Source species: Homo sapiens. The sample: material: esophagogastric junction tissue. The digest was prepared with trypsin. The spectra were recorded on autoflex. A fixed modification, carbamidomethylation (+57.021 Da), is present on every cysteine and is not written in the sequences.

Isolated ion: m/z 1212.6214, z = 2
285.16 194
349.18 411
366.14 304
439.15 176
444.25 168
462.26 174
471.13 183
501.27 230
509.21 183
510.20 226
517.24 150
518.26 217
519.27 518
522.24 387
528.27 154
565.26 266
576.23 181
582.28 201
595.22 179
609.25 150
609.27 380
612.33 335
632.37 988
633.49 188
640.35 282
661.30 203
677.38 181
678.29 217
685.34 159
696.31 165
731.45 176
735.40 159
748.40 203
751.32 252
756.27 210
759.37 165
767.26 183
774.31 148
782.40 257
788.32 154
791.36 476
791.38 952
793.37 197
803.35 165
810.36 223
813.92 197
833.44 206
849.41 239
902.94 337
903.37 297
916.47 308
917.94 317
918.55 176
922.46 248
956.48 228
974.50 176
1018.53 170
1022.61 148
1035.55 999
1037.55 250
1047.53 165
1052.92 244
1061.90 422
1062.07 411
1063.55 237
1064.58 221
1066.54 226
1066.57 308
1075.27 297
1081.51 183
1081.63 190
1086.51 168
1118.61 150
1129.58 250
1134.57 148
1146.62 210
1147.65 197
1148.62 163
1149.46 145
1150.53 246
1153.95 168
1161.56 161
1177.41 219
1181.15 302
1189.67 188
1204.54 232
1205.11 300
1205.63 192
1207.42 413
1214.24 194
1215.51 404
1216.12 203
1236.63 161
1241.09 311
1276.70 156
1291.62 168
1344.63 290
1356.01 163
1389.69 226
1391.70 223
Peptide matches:
1) M[+15.9949]FAGVSSIILNEDNSVVLGISSR (secure)
Modified residues: oxidation on M1; Chemical formula: C104H174N28O36S; Monoisotopic mass: 2423.2366 Da; Mass error: -3.5 ppm; Matched intensity: 26%; Bond coverage: 11 of 22; Taxon: Homo sapiens; Precursor neutral mass: 2423.228 Da; Order not fixed by the main ion series: M1-A3, G4-V5, N11-E12, D13-V16, L18-G19, S21-R23
Identified fragments: 349.18 -> y3 | 366.14 -> b3 | 444.25 -> y4-H2O | 462.26 -> y4 | 501.27 -> y5-H2O | 522.24 -> b5 | 609.27 -> b6 | 632.37 -> y6 | 678.29 -> b7-H2O | 696.31 -> b7 | 731.45 -> y7 | 791.38 -> b8-H2O | 922.46 -> b9 | 1035.55 -> b10 | 1129.58 -> y11-NH3 | 1146.62 -> y11 | 1389.69 -> y13